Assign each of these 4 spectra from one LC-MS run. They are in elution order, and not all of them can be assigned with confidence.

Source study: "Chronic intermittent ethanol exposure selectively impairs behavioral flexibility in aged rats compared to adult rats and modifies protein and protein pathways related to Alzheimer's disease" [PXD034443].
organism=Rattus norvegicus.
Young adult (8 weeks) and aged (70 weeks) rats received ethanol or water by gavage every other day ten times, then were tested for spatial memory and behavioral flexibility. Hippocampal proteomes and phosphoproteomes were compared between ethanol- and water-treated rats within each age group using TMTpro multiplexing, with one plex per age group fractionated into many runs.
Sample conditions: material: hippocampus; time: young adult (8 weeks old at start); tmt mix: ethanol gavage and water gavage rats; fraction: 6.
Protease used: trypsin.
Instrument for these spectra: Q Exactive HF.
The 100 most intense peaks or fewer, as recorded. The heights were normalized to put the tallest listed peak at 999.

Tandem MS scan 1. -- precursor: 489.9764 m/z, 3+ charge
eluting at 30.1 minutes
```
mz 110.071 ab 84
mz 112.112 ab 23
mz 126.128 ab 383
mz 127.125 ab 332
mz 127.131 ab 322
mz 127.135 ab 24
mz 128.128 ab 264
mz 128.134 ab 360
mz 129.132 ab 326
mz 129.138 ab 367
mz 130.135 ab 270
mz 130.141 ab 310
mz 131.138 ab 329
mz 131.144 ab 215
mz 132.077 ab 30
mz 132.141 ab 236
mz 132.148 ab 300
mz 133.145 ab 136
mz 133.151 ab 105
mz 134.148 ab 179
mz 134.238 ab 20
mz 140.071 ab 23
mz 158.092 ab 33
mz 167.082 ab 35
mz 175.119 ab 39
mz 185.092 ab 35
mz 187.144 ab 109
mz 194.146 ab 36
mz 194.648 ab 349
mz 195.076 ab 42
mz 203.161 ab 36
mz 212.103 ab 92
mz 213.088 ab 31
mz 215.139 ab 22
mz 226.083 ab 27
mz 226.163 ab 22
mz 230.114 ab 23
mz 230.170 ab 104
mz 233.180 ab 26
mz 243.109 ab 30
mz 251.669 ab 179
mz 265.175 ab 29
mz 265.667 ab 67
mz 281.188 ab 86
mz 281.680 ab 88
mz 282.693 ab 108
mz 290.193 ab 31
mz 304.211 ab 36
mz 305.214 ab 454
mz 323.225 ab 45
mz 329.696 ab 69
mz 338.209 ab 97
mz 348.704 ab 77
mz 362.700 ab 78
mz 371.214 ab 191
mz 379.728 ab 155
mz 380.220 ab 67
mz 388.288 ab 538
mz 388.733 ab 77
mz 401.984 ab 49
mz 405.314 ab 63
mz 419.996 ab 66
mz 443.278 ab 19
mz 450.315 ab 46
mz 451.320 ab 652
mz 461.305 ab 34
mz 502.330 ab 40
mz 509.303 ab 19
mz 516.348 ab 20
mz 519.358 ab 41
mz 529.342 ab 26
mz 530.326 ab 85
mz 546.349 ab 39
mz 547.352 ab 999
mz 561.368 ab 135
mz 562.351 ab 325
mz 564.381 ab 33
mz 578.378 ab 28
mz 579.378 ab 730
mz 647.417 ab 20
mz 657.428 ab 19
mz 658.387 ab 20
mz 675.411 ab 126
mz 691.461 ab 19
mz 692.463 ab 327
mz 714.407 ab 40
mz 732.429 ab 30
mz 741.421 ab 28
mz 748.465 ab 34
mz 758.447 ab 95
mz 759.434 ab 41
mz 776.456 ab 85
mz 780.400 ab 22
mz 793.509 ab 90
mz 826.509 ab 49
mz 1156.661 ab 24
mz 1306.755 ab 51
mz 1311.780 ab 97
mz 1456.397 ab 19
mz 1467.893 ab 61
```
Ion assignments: 451.320 (y1 +K[TMTpro]), 226.163 (y1^2), 579.378 (y2 +Q), 290.193 (y2^2), 692.463 (y3 +L), 793.509 (y4 +T), 547.352 (b2 +K[TMTpro]N), 675.411 (b3 +Q), 338.209 (b3^2), 776.456 (b4 +T), 388.733 (b4^2), 509.303 (b6^2 +LQ), 561.368 (y2-H2O), 562.351 (y2-NH3), 281.680 (y2-NH3^2), 529.342 (b2-H2O), 530.326 (b2-NH3), 265.175 (b2-H2O^2), 265.667 (b2-NH3^2), 658.387 (b3-NH3), 329.696 (b3-NH3^2), 758.447 (b4-H2O), 759.434 (b4-NH3), 379.728 (b4-H2O^2), 380.220 (b4-NH3^2), 405.314 (a1), 519.358 (a2), 647.417 (a3), 748.465 (a4), 187.144 (int(TL-CO)), 212.103 (int(QT-H2O)), 215.139 (int(TL)), 230.114 (int(QT)), 243.109 (int(NQ)), 305.214 (whole tag), 126.128 (tag reporter), 127.125 (tag reporter), 127.131 (tag reporter), 127.135 (tag reporter), 128.128 (tag reporter), 128.134 (tag reporter), 129.132 (tag reporter), 129.138 (tag reporter), 130.135 (tag reporter), 130.141 (tag reporter), 131.138 (tag reporter), 131.144 (tag reporter), 132.141 (tag reporter), 132.148 (tag reporter), 133.145 (tag reporter), 133.151 (tag reporter), 134.148 (tag reporter)
Interpretation: K[TMTpro]NQTLQK[TMTpro] - low or [TMTpro]-KNQTLQK[TMTpro] - very low

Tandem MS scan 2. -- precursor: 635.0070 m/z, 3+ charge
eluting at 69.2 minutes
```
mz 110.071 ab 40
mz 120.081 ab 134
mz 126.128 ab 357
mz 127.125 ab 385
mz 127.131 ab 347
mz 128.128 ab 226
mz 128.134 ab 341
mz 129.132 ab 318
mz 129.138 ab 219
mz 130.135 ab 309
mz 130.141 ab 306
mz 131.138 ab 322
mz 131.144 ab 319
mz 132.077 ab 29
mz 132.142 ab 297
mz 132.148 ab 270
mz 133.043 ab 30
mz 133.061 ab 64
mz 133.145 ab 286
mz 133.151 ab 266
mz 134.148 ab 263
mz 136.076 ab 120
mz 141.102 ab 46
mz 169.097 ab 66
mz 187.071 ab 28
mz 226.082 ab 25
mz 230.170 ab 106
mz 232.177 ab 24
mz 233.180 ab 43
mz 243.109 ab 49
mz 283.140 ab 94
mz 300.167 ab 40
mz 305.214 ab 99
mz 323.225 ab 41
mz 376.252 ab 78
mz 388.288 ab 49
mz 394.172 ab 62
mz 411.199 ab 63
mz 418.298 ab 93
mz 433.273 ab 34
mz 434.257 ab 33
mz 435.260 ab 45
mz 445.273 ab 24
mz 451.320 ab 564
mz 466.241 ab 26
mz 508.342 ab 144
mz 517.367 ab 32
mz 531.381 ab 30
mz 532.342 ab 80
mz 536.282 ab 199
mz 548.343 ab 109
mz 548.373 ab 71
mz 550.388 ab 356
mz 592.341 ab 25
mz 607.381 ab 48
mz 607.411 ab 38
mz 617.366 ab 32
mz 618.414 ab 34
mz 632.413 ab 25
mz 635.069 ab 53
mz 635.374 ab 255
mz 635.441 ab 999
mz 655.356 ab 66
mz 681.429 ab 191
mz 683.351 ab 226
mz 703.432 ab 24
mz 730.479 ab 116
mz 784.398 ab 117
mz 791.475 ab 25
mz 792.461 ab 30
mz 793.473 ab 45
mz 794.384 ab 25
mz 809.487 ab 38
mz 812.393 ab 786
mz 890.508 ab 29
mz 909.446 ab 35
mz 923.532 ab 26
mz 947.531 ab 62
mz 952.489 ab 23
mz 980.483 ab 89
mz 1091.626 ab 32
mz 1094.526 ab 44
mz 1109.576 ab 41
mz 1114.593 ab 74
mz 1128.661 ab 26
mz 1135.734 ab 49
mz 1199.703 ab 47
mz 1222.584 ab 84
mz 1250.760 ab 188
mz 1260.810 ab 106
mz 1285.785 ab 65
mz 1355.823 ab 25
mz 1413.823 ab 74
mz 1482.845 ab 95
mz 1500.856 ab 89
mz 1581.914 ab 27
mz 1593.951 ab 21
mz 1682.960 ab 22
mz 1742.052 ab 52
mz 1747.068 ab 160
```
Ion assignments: 451.320 (y1 +K[TMTpro]), 550.388 (y2 +V), 681.429 (y3 +M), 809.487 (y4 +Q), 923.532 (y5 +N), 1091.626 (y7 +PA), 376.252 (b1 +[TMTpro]-A), 536.282 (b2 +C[Carbamidomethyl]), 683.351 (b3 +F), 812.393 (b4 +E), 909.446 (b5 +P), 980.483 (b6 +A), 1094.526 (b7 +N), 1222.584 (b8 +Q), 791.475 (y4-H2O), 792.461 (y4-NH3), 794.384 (b4-H2O), 655.356 (a3), 784.398 (a4), 952.489 (a6), 141.102 (int(PA-CO)), 169.097 (int(PA)), 243.109 (int(NQ)), 283.140 (int(PAN)), 411.199 (int(PANQ)), 120.081 (immonium F), 133.043 (immonium C(cam)), 305.214 (whole tag), 126.128 (tag reporter), 127.125 (tag reporter), 127.131 (tag reporter), 128.128 (tag reporter), 128.134 (tag reporter), 129.132 (tag reporter), 129.138 (tag reporter), 130.135 (tag reporter), 130.141 (tag reporter), 131.138 (tag reporter), 131.144 (tag reporter), 132.142 (tag reporter), 132.148 (tag reporter), 133.145 (tag reporter), 133.151 (tag reporter), 134.148 (tag reporter)
Interpretation: [TMTpro]-AC[Carbamidomethyl]FEPANQMVK[TMTpro] - high
Matched intensity: 66%; Bonds covered: 10 of 10

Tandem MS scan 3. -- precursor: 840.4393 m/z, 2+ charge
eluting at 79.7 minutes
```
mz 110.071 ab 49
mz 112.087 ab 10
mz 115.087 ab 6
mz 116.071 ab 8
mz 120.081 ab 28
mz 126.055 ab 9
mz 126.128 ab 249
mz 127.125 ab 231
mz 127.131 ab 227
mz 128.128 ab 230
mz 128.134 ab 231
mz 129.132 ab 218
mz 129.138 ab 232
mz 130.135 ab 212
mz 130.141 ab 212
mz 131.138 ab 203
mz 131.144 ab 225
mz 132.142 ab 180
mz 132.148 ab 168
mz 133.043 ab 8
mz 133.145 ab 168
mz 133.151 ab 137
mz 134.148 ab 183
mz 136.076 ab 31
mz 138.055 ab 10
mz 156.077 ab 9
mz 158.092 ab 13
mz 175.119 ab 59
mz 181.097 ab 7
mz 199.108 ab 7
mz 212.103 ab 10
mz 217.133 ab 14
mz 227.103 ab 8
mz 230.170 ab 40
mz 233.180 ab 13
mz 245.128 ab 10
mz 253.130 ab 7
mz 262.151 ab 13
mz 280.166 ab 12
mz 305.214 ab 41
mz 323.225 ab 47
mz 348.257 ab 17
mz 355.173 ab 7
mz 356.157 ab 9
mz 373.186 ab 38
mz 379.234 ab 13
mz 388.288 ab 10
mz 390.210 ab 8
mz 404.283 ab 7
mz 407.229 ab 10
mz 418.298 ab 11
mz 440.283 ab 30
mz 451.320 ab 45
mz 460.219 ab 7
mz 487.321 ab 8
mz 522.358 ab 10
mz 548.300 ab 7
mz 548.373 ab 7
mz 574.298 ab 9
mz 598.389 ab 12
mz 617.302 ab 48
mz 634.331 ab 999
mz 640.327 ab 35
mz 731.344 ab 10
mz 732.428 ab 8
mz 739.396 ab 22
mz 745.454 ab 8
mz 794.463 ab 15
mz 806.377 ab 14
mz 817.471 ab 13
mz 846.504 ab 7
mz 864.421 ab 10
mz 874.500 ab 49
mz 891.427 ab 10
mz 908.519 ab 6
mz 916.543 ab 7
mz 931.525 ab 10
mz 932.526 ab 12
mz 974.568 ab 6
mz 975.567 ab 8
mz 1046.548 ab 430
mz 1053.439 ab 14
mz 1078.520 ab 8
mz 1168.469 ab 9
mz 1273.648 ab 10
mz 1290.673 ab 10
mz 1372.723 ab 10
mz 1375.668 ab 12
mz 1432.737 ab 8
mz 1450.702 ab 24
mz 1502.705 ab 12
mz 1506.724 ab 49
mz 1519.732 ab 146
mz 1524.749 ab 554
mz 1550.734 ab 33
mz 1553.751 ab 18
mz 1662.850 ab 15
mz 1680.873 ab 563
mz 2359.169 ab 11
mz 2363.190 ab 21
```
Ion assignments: 175.119 (y1 +R), 262.151 (y2 +S), 390.210 (y3 +Q), 634.331 (y5 +PF), 806.377 (y7 +GD), 874.500 (b5), 931.525 (b6 +G), 1046.548 (b7 +D), 1290.673 (b9 +PF), 158.092 (y1-NH3), 373.186 (y3-NH3), 617.302 (y5-NH3), 731.344 (y6-H2O), 1273.648 (b9-NH3), 846.504 (a5), 217.133 (int(PF-CO)), 245.128 (int(PF)), 460.219 (int(PFQS)), 112.087 (immonium R-NH3), 120.081 (immonium F), 136.076 (immonium Y), 305.214 (whole tag), 126.128 (tag reporter), 127.125 (tag reporter), 127.131 (tag reporter), 128.128 (tag reporter), 128.134 (tag reporter), 129.132 (tag reporter), 129.138 (tag reporter), 130.135 (tag reporter), 130.141 (tag reporter), 131.138 (tag reporter), 131.144 (tag reporter), 132.142 (tag reporter), 132.148 (tag reporter), 133.145 (tag reporter), 133.151 (tag reporter), 134.148 (tag reporter), 932.526 (b6 isotope)
Interpretation: [TMTpro]-Q[Ammonia-loss]PVVYGDPFQSR - medium

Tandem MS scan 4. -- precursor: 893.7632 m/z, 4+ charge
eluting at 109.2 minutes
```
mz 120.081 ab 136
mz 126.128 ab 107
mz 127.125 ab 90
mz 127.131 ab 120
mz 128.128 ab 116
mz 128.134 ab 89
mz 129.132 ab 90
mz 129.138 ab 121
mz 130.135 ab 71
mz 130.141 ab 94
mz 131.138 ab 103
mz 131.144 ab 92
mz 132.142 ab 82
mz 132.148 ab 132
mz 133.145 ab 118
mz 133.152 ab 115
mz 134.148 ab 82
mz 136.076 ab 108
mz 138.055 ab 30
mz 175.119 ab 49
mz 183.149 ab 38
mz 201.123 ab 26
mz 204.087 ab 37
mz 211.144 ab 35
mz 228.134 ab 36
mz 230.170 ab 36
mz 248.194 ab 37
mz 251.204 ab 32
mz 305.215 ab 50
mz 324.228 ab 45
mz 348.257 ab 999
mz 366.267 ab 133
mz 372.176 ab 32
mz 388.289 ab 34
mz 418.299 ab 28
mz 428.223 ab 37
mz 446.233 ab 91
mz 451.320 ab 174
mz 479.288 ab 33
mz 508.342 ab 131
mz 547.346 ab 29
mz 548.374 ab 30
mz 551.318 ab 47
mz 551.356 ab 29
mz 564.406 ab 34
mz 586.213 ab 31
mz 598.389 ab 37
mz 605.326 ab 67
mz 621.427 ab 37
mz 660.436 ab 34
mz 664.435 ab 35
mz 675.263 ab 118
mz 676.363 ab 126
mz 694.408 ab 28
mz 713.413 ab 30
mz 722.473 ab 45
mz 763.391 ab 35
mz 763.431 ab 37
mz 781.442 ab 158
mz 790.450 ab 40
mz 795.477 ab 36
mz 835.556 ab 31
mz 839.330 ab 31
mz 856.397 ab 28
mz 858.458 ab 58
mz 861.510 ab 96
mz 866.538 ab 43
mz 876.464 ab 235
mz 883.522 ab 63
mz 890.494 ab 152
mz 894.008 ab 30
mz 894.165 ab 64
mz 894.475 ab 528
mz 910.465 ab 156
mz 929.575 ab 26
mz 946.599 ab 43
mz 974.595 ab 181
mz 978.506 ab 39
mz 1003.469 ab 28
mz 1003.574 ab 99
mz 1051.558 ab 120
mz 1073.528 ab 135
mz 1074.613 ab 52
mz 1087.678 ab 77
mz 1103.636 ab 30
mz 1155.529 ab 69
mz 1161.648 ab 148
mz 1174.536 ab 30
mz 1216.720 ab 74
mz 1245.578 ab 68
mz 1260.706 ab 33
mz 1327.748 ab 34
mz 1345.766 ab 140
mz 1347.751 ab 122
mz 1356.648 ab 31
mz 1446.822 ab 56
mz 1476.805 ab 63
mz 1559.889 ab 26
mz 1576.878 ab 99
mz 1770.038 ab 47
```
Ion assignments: 175.119 (y1 +R), 605.326 (y5), 676.363 (y6 +A), 890.494 (y8 +TL), 1003.574 (y9 +L), 1074.613 (y10 +A), 1161.648 (y11 +S), 1260.706 (y12 +V), 1347.751 (y13 +S), 1446.822 (y14 +V), 1559.889 (y15 +L), 1770.038 (y17 +PL), 660.436 (b4), 861.510 (b6 +SN), 974.595 (b7 +I), 1087.678 (b8 +L), 1216.720 (b9 +E), 1345.766 (b10 +E), 1476.805 (b11 +M), 479.288 (b7-NH3^2), 1327.748 (b10-H2O), 946.599 (a7), 228.134 (int(GGI)), 324.228 (int(PLL)), 372.176 (int(LEE)), 305.215 (whole tag), 126.128 (tag reporter), 127.125 (tag reporter), 127.131 (tag reporter), 128.128 (tag reporter), 128.134 (tag reporter), 129.132 (tag reporter), 129.138 (tag reporter), 130.135 (tag reporter), 130.141 (tag reporter), 131.138 (tag reporter), 131.144 (tag reporter), 132.142 (tag reporter), 132.148 (tag reporter), 133.145 (tag reporter), 133.152 (tag reporter), 134.148 (tag reporter)
Interpretation: K[TMTpro]GGISNILEEMVVQPLLVSVSALTLATETVR - fairly high
Matched intensity: 42%; Bonds covered: 19 of 30